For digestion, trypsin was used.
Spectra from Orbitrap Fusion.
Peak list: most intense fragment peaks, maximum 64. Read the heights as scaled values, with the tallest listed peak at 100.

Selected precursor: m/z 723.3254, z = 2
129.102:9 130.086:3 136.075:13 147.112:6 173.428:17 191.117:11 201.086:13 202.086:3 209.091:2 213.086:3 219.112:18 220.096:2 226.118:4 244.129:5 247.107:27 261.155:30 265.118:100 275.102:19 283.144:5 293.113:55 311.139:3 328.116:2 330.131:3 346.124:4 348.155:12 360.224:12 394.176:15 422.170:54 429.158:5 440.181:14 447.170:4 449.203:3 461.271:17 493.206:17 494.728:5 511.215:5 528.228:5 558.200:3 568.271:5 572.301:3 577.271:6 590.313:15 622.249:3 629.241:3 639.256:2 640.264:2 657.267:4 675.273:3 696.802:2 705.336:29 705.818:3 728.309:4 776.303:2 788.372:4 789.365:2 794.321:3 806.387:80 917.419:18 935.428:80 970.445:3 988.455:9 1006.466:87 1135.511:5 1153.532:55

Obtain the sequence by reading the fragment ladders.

The precursor, m/z 723.3254 with charge state 2+, has neutral mass 1444.636 Da.

y ions in order from the C-terminus, measured from water plus a proton (19.018):
y1 147.112: +128.094 = K
y2 261.155: +114.043 = N
y3 360.224: +99.069 = V
y4 461.271: +101.047 = T
y5 590.313: +129.042 = E
y6 705.336: +115.023 = D
y7 806.387: +101.051 = T
y8 935.428: +129.041 = E
y9 1006.466: +71.038 = A
y10 1153.532: +147.066 = F
Subtract the last y ion from the whole peptide (MH+): 292.11 = a gap (could be E + Y, in either order)

b ladder as read from the N-terminus, with a proton (1.007) as the base:
b2 293.113: +292.106 = a gap (could be E + Y, in either order)
b3 440.181: +147.068 = F
b4 511.215: +71.034 = A
b5 640.264: +129.049 = E

These steps get as far as {292.106}FAETDETVNK, leaving the gaps open.

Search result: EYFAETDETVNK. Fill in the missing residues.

EY weighs 292.106, for the gap of 292.106.
Total: 1444.636 Da calculated, 1444.636 Da from the precursor.

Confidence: 0.99
Peak annotations: a2 (265.118), y9 (1006.466), y7 (806.387), y8 (935.428), b2 (293.113), y10 (1153.532), b3-18 (422.170), y2 (261.155), y6 (705.336), b2-18 (275.102), y8-18 (917.419), int(FA) (219.112), y4 (461.271), b4-18 (493.206), y5 (590.313), b3 (440.181), imm(Y) (136.075), int(AE) (201.086), int(FAE) (348.155), y3 (360.224), int(FA-28) (191.117), y9-18 (988.455), y1-18 (129.102), y1 (147.112), y10^2 (577.271), int(YF-28) (283.144), y2-17 (244.129), y9-18^2 (494.728), y10-18^2 (568.271), b4 (511.215), int(ETD) (346.124), int(TDET) (447.170), y7-18 (788.372), b5-18 (622.249), int(YF) (311.139), y5-18 (572.301), int(FAET) (449.203), y1-17 (130.086), b5 (640.264), int(ETD-18) (328.116), y7-17 (789.365)